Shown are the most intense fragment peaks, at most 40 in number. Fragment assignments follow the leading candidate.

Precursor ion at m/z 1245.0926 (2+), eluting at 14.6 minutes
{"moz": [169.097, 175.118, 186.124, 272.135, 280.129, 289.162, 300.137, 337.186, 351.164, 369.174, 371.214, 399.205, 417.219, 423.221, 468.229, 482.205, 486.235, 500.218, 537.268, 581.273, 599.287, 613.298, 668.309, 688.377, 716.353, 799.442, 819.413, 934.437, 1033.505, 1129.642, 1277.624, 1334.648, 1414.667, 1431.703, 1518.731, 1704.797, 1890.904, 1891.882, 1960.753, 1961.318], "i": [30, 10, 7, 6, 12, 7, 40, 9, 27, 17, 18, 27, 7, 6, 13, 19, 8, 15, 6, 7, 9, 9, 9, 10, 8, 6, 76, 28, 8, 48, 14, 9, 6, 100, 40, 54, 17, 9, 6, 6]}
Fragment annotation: y1 +R at 175.118 | y2 +N at 289.162 | y3 +Q at 417.219 | y6 +GTL at 688.377 | y7 +M at 819.413 | y8 +D at 934.437 | y9 +V at 1033.505 | y11 +PF at 1277.624 | y12 +G at 1334.648 | y13 +P at 1431.703 | y13++ at 716.353 | y14 +S at 1518.731 | y16 +GE at 1704.797 | y18 +SV at 1890.904 | b4 at 369.174 | b5 +M at 500.218 | b6 +V at 599.287 | y2-NH3 at 272.135 | y13-NH3 at 1414.667 | b3-H2O at 280.129 | b4-H2O at 351.164 | b5-H2O at 482.205 | b6-H2O at 581.273 | b7-H2O at 668.309 | int AP at 169.097 | int PAM at 300.137 | int PAMV at 399.205 | int PAMVS at 486.235 | int PGPFVD at 613.298
Peptide: EAPAMVSVGESPGPFVDMGTLQNR
Estimated confidence: almost certain, 99%
Elemental formula: C106H169N29O36S2; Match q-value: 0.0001; Residues whose order the peaks leave open: E1-A4, S7-V8, G9-E10, P14-F15, G19-L21

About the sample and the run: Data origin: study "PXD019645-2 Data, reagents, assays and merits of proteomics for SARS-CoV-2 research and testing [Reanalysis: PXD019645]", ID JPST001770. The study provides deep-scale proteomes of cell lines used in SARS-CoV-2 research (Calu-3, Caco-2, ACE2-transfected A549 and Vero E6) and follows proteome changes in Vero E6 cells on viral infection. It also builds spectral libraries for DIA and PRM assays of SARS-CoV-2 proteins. Enzymatic digestion was performed using trypsin. These spectra were measured on Orbitrap Fusion Lumos.